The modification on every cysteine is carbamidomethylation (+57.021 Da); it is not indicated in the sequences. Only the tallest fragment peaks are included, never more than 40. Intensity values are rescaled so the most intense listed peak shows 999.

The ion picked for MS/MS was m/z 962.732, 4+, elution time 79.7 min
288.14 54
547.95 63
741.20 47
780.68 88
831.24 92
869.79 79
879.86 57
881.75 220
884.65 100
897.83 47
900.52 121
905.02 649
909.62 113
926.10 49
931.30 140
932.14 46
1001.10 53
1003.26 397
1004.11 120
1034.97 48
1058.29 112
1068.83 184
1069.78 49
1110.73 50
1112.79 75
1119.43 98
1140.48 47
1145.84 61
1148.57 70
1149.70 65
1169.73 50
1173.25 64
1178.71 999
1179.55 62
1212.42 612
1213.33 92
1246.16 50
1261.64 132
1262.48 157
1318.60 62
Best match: LTTPTYGDLNHLVS[Formyl]ATMSGVTTCLRFPGQLNADLR - speculative or LTTPTYGDLNHLVSAT[Formyl]MSGVTTCLRFPGQLNADLR - speculative
Identified fragments for the leading candidate:
- 780.68: y13(2+)
- 831.24: y14(2+) or b8-H2O
- 881.75: y15(2+)
- 931.30: y16(2+)
- 1003.26: y18(2+)
- 1034.97: b20-H2O(2+)
- 1058.29: y29(3+) or b10-H2O
- 1068.83: y19(2+)
- 1119.43: y20(2+)
- 1178.71: y32(3+)
- 1212.42: y22(2+)
- 1261.64: y23(2+)

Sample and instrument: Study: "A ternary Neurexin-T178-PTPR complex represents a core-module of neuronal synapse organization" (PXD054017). The study's record names Mus musculus and Rattus norvegicus. Experimental condition: material: brain membrane fraction; treatment: affinity purification with anti-RTN4R; method: Orbitrap Elite, CID top10. Digestion: trypsin. Fragments were measured at unit resolution, so match them within 0.5 m/z.